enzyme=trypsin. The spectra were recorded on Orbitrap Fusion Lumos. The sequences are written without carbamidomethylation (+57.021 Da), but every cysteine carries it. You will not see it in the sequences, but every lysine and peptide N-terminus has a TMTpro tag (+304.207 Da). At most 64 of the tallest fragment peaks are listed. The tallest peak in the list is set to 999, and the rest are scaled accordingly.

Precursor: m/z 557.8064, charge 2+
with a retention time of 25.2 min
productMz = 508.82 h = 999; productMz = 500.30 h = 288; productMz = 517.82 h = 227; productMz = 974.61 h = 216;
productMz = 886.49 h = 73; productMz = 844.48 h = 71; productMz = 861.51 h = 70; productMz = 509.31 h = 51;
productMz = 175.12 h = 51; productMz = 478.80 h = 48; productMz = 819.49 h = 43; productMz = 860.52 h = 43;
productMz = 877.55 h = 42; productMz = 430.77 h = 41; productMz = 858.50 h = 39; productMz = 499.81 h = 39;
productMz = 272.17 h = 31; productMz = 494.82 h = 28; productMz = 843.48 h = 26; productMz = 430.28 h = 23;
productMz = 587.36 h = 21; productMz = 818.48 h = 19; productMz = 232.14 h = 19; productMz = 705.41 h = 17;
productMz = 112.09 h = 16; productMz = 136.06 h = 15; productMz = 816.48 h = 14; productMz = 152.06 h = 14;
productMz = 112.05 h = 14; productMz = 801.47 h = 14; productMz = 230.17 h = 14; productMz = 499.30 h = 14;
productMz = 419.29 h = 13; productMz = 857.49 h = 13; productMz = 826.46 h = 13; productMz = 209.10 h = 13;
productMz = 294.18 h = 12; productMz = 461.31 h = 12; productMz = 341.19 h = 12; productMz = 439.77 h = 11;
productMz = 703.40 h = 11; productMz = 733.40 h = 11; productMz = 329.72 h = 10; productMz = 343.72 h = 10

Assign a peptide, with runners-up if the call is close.
1. RGS(ph)VVGR, 99%

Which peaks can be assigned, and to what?
112.09 = imm. R-NH3; 175.12 = y_1; 232.14 = y_2; 343.72 = b_4-H3PO4++; 430.28 = y_4; 461.31 = b_1; 499.30 = y_5-H3PO4; 508.82 = p-H3PO4++; 587.36 = b_3-H3PO4

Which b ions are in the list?
b1.

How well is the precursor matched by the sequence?
Theory gives m/z 557.8063; the error is then +0.2 ppm.

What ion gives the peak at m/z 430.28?
m/z 430.28 corresponds to y_4, i.e. the last 4 residues (VVGR), charge 1+.

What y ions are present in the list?
y1, y2 and y4.